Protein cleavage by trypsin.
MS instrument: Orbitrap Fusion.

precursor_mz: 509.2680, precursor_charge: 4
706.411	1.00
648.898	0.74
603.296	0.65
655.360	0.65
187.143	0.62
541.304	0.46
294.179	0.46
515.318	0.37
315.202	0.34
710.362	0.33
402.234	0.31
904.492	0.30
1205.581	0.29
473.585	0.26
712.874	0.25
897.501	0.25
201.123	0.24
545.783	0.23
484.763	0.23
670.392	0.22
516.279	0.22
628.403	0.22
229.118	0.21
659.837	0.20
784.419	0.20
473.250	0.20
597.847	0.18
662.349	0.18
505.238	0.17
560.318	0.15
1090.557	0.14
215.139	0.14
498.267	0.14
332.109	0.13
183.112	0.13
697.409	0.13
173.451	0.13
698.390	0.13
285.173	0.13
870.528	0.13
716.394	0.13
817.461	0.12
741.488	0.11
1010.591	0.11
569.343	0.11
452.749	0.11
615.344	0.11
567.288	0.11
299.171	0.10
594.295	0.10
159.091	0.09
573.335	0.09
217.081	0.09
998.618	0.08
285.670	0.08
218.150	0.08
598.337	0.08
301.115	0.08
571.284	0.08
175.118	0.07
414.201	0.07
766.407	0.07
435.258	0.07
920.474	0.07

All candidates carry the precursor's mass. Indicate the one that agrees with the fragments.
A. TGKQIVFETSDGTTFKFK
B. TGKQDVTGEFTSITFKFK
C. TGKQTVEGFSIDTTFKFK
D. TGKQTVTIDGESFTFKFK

Candidate D, TGKQTVTIDGESFTFKFK. Counting the matched b and y ions gives 4 for A, 4 for B, 7 for C and 16 for D.

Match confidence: 99%
Labelled peaks: 285.173 = y4^2 | 294.179 = y2 | 299.171 = b6-H2O^2 | 452.749 = y7^2 | 498.267 = b5-H2O | 516.279 = b5 | 545.783 = y9^2 | 569.343 = y4 | 594.295 = y10-H2O^2 | 603.296 = y10^2 | 615.344 = b6 | 659.837 = y11^2 | 670.392 = y5 | 698.390 = b7-H2O | 710.362 = y12^2 | 716.394 = b7 | 817.461 = y6 | 904.492 = y7 | 1090.557 = y9 | 1205.581 = y10